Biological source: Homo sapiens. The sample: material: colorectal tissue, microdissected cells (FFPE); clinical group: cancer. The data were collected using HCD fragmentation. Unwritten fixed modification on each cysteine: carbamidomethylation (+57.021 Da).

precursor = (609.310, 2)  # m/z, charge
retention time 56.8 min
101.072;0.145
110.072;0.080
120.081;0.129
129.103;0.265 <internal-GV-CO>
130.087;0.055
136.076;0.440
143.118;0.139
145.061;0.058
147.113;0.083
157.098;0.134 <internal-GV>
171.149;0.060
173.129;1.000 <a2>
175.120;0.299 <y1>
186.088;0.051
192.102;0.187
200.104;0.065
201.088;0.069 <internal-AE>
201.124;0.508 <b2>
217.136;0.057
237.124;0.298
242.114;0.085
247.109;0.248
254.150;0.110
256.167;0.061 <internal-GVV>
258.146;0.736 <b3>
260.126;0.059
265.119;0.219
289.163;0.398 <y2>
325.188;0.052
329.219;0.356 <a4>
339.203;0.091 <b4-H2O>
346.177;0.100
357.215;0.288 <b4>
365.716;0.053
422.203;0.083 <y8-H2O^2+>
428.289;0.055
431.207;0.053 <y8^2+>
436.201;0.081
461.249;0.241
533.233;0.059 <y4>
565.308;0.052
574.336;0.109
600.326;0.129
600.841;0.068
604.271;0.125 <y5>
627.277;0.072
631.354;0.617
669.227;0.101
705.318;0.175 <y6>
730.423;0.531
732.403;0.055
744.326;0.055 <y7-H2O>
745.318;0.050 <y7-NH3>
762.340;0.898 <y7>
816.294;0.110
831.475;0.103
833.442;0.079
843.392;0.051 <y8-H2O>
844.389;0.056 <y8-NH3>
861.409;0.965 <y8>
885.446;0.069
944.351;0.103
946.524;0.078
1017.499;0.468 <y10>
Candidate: SIGVVGTAEDNR
Chance of being right: 0.99
Modified residues: none
Elemental formula: C49H84N16O20
Theoretical neutral mass: 1216.6048 Da
Intensity explained: 57%
Backbone bonds with an ion: 9 of 11
Observed mass: 1216.605 Da